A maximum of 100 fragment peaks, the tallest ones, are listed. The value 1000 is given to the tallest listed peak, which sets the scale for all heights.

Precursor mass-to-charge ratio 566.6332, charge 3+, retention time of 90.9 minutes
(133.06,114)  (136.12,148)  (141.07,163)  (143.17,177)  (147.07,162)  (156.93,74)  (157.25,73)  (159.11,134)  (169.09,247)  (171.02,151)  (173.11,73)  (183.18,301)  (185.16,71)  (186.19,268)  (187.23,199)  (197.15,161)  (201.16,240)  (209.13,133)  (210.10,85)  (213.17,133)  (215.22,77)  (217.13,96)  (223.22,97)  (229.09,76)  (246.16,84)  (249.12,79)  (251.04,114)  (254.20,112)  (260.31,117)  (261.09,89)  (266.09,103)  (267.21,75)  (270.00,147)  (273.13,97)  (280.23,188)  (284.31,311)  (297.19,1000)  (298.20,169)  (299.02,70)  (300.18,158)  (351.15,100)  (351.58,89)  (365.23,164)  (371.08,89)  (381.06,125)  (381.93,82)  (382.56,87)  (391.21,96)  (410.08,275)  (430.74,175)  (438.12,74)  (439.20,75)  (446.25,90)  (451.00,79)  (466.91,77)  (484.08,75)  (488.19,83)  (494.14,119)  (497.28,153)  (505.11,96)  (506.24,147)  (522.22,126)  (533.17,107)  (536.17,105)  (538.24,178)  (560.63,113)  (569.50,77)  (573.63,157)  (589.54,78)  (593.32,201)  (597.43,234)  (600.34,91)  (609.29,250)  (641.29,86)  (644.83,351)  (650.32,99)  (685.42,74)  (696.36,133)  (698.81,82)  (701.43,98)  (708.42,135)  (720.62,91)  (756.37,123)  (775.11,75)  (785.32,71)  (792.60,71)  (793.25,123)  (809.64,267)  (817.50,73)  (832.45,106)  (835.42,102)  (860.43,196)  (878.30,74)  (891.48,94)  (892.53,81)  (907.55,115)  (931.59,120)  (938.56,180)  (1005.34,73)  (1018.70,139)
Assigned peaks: y1 147.07, y2 284.31, y5 597.43, y6 696.36, y7 809.64, y8 938.56, y11^2+ 609.29, y12^2+ 644.83, y13^2+ 701.43, b2 169.09, b3 297.19, b8^2+ 381.06, y7-NH3 792.60, a2 141.07
Best candidate: [-17.0265]-QGQLAAAHELVAELHK 99%
Molecular formula: C75H120N22O23
Theoretical neutral mass: 1696.8897 Da
Backbone bonds with an ion: 10 of 15
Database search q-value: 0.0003
Protein: Thioredoxin domain-containing protein (AB1Y20_004768, A0AB34J036)
Protein's organism: Prymnesium parvum
Observed mass: 1696.878 Da
Order taken from the database: Q1-G2, A6-H8, A12-L14

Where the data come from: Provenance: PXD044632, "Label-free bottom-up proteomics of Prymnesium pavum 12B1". Organism(s): Prymnesium parvum. Conditions of this sample: strain: 12B1; material: lyophilized cell pellet; extract: tryptic peptides (urea/SDS lysate). Digestion enzyme: trypsin. Mass spectrometer Orbitrap Fusion, fragmentation HCD. Fragment masses are of low resolution, good to about 0.5 m/z.